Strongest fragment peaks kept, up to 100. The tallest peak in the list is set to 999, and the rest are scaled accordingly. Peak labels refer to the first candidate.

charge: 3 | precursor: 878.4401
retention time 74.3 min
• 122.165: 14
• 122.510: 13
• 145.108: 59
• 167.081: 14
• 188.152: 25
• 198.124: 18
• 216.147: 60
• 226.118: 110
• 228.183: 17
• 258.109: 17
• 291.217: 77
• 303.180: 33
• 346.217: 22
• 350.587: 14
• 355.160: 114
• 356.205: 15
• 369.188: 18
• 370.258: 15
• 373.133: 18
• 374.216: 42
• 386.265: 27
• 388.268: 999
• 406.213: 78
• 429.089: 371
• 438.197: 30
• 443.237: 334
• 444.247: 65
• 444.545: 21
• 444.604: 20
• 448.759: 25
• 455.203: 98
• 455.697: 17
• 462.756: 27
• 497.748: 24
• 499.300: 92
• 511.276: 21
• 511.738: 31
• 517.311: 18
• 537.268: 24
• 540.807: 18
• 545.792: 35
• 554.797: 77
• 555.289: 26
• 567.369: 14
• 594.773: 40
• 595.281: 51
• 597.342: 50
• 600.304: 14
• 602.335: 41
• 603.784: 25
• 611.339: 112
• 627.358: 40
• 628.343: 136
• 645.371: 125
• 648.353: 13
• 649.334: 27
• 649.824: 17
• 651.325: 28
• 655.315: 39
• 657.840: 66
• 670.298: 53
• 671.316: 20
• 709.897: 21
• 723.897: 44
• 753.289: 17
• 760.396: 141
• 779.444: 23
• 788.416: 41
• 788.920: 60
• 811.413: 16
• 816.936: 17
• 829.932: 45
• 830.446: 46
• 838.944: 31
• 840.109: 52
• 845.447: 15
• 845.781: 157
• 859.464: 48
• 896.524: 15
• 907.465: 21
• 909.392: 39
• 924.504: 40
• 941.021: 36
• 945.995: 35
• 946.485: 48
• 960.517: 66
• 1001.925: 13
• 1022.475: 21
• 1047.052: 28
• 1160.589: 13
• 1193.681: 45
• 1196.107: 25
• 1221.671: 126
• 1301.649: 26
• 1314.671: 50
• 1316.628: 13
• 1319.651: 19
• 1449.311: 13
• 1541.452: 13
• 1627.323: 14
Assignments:
- y(1), 291.217
- y(2), 388.268
- y(3), 517.311
- y(4), 645.371
- y(5), 760.396
- y(6), 859.464
- y(7), 960.517
- y(10), 1314.671
- y(10)++, 657.840
- y(15)++, 941.021
- y(17)++, 1047.052
- b(1), 216.147
- b(2), 303.180
- b(3), 374.216
- b(6), 753.289
- b(7), 909.392
- b(7)++, 455.203
- b(8), 1022.475
- b(8)++, 511.738
- b(10)++, 603.784
- b(11), 1319.651
- y(2)-H2O, 370.258
- y(3)-H2O, 499.300
- y(4)-H2O, 627.358
- y(4)-NH3, 628.343
- y(9)-H2O++, 600.304
- y(10)-NH3++, 649.334
- y(20)-H3PO4++, 1160.589
- b(3)-H2O, 356.205
- b(4)-H3PO4, 443.237
- b(6)-H3PO4, 655.315
- b(7)-H3PO4, 811.413
- b(7)-H3PO4++, 406.213
- b(8)-H3PO4, 924.504
- b(8)-H3PO4++, 462.756
- b(9)-H3PO4++, 511.276
- b(10)-H3PO4++, 554.797
- b(10)-H2O++, 594.773
- b(10)-NH3++, 595.281
- b(11)-H3PO4, 1221.671
- b(11)-H2O, 1301.649
- b(11)-H3PO4++, 611.339
- b(11)-H2O++, 651.325
- b(13)-H3PO4++, 723.897
- b(14)-H3PO4++, 788.416
- b(15)-H3PO4++, 838.944
- b(17)-H3PO4++, 945.995
- a(1), 188.152
- a(3), 346.217
- prec-H3PO4+++, 845.781
- PQ-CO internal, 198.124
- PQ internal, 226.118
- QE internal, 258.109
- PQE internal, 355.160
- PDR internal, 369.188
- DQE internal, 373.133
- PQETVD internal, 670.298
- whole tag, 145.108
- b(4)-H3PO4 iso1, 444.247
- b(7)++ iso1, 455.697
- b(14)-H3PO4++ iso1, 788.920
- b(17)-H3PO4++ iso1, 946.485
Leading candidate: [+144.1021]-ASAS[+79.9663]PDRIPSLPQETVDQEPK[+144.1021]
Match probability: 0.99
PTMs: an iTRAQ 4-plex tag on the N-terminus, phosphorylation on S4 and an iTRAQ 4-plex tag on K21 | Theoretical neutral mass: 2632.2989 Da | Share of listed intensity explained: 78% | Bonds covered: 16 of 20 | Observed mass: 2632.298 Da

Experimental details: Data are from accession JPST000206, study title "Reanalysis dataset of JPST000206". The biological source of the sample is Homo sapiens. Sample conditions: strain: HCT116; material: cells; extract: IMAC phosphopeptide enrichment; itraq mix: metastatic clone (116, 117) and non-metastatic parent clone (114, 115). The protease used was trypsin. Acquisition was done on LTQ Orbitrap Velos.